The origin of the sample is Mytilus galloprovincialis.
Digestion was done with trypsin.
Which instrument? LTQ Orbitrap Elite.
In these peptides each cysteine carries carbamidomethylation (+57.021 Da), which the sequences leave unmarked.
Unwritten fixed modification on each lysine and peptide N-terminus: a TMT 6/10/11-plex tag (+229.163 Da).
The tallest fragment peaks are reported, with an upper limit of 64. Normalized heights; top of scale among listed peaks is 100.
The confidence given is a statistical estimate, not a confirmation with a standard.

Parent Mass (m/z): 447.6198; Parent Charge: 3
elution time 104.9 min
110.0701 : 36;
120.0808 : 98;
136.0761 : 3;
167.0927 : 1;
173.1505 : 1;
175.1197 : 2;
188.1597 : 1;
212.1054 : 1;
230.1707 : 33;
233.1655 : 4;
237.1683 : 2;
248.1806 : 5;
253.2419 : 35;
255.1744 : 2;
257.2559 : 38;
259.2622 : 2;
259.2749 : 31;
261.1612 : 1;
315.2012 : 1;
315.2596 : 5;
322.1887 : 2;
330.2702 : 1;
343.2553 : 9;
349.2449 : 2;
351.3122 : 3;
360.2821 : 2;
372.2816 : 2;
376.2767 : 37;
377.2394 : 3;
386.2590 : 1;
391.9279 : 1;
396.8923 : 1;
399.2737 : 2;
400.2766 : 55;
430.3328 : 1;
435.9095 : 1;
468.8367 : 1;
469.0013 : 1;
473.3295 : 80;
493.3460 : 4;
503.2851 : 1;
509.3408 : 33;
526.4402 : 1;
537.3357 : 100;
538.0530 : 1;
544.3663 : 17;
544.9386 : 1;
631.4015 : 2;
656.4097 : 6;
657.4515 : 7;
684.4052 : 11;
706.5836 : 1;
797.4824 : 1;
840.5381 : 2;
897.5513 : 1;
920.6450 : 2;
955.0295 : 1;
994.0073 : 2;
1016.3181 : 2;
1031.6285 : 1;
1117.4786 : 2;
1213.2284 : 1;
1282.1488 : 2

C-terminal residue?
Lysine (K).

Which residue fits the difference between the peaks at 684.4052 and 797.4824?
Gap of 113.0772 observed, consistent with residue mass 113.0841 for leucine or isoleucine (L/I).

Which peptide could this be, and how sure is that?
LGHFLAPK (0.99)

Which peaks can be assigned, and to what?
- 110.0701: imm(H)
- 120.0808: imm(F)
- 230.1707: intact tag
- 233.1655: int(FL-CO)
- 237.1683: y2++
- 261.1612: int(FL)
- 315.2596: a1
- 343.2553: b1
- 372.2816: a2
- 376.2767: y1
- 400.2766: b2
- 473.3295: y2
- 509.3408: a3
- 537.3357: b3
- 544.3663: y3
- 656.4097: a4
- 657.4515: y4
- 684.4052: b4
- 797.4824: b5

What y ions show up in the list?
y1, y2, y3 and y4.